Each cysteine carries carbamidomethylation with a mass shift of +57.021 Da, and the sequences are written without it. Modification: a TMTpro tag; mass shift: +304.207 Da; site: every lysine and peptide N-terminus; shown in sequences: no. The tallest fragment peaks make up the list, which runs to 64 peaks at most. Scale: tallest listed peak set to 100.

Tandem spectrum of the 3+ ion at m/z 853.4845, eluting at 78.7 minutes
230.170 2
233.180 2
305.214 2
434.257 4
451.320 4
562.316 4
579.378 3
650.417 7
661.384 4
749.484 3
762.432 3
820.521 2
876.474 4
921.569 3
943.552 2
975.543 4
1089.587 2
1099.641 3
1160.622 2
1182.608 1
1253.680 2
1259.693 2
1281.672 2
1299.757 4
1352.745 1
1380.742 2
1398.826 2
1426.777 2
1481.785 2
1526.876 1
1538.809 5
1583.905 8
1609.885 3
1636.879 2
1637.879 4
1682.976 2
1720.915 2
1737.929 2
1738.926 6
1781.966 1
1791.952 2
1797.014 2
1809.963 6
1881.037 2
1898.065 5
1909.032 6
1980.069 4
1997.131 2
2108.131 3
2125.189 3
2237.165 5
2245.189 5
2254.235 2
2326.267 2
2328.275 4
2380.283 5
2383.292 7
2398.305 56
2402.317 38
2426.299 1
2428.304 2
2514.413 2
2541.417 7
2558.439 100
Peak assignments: nothing assigned
Call: unknown
Neutral mass: 2557.432 Da

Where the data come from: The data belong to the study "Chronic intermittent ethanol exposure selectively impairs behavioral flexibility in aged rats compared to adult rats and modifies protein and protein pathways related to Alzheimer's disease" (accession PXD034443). The sample was prepared from Rattus norvegicus. Protease used: trypsin. The mass spectrometer was Q Exactive HF.